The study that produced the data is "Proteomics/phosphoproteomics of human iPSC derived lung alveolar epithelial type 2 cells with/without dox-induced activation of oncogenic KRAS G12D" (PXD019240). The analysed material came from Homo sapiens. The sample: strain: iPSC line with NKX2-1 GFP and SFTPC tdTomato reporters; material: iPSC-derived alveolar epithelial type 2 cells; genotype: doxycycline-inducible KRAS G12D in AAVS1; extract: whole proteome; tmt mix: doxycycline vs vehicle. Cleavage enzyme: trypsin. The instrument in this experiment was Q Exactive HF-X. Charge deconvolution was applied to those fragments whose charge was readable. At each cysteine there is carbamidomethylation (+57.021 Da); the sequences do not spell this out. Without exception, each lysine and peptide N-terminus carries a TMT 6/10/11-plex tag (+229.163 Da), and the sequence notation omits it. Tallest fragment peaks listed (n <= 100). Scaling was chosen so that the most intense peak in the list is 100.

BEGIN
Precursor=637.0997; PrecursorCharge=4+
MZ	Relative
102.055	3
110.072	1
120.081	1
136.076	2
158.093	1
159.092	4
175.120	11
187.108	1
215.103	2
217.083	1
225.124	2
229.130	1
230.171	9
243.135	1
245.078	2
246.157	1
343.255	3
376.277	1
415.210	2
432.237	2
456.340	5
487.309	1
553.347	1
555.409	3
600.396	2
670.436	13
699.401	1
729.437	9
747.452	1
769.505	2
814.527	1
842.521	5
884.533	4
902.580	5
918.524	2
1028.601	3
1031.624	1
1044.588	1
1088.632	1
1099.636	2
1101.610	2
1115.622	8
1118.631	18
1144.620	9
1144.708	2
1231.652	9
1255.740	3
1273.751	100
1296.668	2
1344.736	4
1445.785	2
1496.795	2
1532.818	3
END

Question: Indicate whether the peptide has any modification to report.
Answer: No, none to report.

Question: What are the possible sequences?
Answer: {"LLVDVDESTLSPEEQKER": "99%"}

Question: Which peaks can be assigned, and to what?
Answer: {"670.44": "b4", "175.12": "y1", "1144.62": "y7", "1231.65": "y8", "230.17": "cleaved tag", "456.34": "b2", "884.53": "b6", "1344.74": "y9", "555.41": "b3", "1532.82": "y11", "343.26": "b1", "102.06": "immonium E", "1445.79": "y10", "769.51": "b5", "918.52": "y5", "158.09": "y1-NH3"}

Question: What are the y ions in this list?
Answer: y1, y5, y7, y8, y9, y10 and y11.

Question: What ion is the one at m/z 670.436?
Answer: m/z 670.436 corresponds to b4, i.e. the first 4 residues (LLVD), charge 1+.